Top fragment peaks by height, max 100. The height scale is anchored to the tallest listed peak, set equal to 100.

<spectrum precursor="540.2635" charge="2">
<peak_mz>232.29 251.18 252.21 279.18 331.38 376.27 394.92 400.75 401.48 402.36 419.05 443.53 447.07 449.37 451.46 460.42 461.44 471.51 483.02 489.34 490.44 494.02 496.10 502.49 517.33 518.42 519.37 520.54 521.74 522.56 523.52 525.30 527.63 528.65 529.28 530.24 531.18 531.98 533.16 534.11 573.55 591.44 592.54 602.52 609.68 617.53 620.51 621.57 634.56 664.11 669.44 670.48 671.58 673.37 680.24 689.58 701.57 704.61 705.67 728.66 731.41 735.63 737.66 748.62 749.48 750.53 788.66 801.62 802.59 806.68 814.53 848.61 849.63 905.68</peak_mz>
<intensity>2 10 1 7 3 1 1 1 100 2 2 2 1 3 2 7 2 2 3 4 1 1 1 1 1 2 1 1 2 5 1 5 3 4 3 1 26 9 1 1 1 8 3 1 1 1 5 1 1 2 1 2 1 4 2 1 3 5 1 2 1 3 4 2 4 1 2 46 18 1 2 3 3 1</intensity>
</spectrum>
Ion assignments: 331.38 (y3) | 460.42 (y4) | 591.44 (y5) | 704.61 (y6) | 801.62 (y7) | 401.48 (y7(2+)) | 483.02 (y8(2+)) | 279.18 (b2) | 489.34 (b4) | 620.51 (b5) | 749.48 (b6) | 848.61 (b7) | 251.18 (a2) | 531.18 (p-18(2+)) | 461.44 (y4+i) | 490.44 (b4+i) | 592.54 (y5+i) | 621.57 (b5+i) | 705.67 (y6+i) | 750.53 (b6+i) | 802.59 (y7+i)
Peptide call: DYPLMEVGR - 99%
Theoretical neutral mass: 1078.5117 Da
Precursor error: +0.7 ppm
Share of listed intensity explained: 70%
Backbone bonds with an ion: 7 of 8
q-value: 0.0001
Precursor neutral mass: 1078.512 Da

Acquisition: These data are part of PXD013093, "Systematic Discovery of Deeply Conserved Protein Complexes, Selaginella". The specimen is from Selaginella moellendorffii. Sample details: run type: fraction series; material: green tissue; extract: native protein extract, size exclusion chromatography; fraction: SEC fraction 20. enzyme=trypsin. The experiment used Orbitrap Fusion Lumos as its mass spectrometer. Fragments were measured at unit resolution, so match them within 0.5 m/z.